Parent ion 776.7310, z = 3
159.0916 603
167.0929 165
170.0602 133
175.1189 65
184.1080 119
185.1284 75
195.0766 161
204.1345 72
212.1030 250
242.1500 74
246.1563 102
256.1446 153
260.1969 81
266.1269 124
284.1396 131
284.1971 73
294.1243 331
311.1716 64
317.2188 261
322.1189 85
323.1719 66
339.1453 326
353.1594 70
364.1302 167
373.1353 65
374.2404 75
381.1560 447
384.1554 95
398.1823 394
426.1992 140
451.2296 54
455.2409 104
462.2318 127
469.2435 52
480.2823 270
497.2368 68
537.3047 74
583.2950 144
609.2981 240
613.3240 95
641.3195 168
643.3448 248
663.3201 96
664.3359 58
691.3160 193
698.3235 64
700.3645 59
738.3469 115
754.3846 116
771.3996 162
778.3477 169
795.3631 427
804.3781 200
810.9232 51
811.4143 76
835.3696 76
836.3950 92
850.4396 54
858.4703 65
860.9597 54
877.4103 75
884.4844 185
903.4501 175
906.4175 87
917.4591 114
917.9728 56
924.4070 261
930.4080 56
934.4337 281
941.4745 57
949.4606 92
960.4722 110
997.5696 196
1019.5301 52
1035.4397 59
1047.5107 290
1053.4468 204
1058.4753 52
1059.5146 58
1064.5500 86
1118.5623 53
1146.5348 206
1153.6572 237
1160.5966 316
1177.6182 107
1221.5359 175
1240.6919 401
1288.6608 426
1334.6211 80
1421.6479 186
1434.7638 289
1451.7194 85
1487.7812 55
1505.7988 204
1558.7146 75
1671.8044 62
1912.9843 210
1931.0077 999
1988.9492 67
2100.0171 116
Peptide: NPWPNVDAH(+57.02)SGVLLQYYGLK
Match probability: 90%
Modified residues: carbamidomethylation on H9; Chemical formula: C108H158N28O30; Monoisotopic mass: 2327.1699 Da; Bonds covered: 14 of 19; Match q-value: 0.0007; Stretches of unproven order: N1-P2, P4-V6, G11-V12, L19-K20
Fragment assignments:
* 1931.0077 = y17
* 159.0916 = imm. W
* 381.1560 = b3-NH3
* 1240.6919 = y11
* 398.1823 = b3
* 1434.7638 = y12
* 480.2823 = y4
* 317.2188 = y3
* 212.1030 = b2
* 643.3448 = y5
* 1153.6572 = y10
* 1912.9843 = y17-H2O
* 1505.7988 = y13
* 997.5696 = y8
* 691.3160 = b6-NH3
* 884.4844 = y7
* 771.3996 = y6
* 195.0766 = b2-NH3
* 426.1992 = internal-PNVD
* 184.1080 = a2
* 754.3846 = y6-NH3
* 384.1554 = internal-YYG
* 260.1969 = y2
* 353.1594 = internal-AH(+57.02)S
* 497.2368 = internal-YYGL
* 311.1716 = internal-PNV
* 810.9232 = y14(2+)

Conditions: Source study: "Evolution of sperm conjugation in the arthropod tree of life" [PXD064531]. Experimental condition: organism: Cuerna striata; material: spermatostyles (pooled from several males); extract: SDS-PAGE gel slice, in-gel tryptic digest; fraction: gel slice 3. Proteins were subjected to digestion with trypsin. Acquisition was done on Orbitrap Fusion Lumos.